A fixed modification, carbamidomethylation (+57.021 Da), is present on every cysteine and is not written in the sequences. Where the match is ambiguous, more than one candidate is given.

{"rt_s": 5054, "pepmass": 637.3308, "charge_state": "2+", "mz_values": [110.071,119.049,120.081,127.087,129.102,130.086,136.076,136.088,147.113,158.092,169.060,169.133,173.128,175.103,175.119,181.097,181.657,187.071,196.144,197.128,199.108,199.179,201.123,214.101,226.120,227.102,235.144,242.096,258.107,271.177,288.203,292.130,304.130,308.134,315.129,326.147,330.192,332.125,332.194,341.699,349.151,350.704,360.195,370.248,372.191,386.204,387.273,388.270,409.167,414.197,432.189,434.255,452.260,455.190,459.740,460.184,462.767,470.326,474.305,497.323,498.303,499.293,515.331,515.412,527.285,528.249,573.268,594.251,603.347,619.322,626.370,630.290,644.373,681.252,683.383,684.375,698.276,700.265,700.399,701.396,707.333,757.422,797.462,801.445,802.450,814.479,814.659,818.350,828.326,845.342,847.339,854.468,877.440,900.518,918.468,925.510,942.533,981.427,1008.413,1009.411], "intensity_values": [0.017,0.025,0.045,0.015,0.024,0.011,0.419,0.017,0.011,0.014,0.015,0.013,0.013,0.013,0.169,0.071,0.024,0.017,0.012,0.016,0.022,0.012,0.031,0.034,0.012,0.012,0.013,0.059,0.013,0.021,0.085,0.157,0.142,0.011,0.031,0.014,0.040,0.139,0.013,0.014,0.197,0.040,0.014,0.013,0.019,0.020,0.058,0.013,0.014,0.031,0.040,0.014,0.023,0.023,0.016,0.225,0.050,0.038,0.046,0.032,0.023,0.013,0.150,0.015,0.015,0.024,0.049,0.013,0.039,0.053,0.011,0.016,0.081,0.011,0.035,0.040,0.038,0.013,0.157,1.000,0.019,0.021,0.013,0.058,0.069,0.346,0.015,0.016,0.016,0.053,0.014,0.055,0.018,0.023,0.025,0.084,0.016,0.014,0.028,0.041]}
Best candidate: (pyro)-QGYQLGEQVLR
Posterior probability: 99%
Lower-ranked matches: none close
Molecular formula: C56H88N16O18
Monoisotopic mass: 1272.6463 Da
Mass error: +0.6 ppm
Backbone bonds with an ion: 9 of 10
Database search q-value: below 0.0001
Source protein: Protein GrpE (grpE, P9WMT5)
Position in protein: 170-180
Organism: Mycobacterium tuberculosis
Observed mass: 1272.647 Da
Stretches of unproven order: Q1-G2
Interpreted peaks:
701.396,y6
136.076,imm Y
814.479,y7
460.184,b4
349.151,internal GYQ
175.119,y1
292.130,internal YQ
515.331,y4
304.130,a3
332.125,b3
288.203,y2
925.510,y8-NH3
644.373,y5
387.273,y3
462.767,y8-H2O 2+
573.268,b5
684.375,y6-NH3
432.189,a4
683.383,y6-H2O
497.323,y4-H2O
414.197,internal GEQV
315.129,internal GEQ
498.303,y4-NH3
271.177,y2-NH3
187.071,internal GE
630.290,b6
942.533,y8
169.060,b2
158.092,y1-NH3
258.107,internal EQ
370.248,y3-NH3

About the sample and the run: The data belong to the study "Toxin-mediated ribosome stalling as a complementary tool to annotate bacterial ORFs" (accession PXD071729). The sample material stems from Mycobacterium tuberculosis H37Rv. The protease here was trypsin. MS used: Orbitrap Eclipse.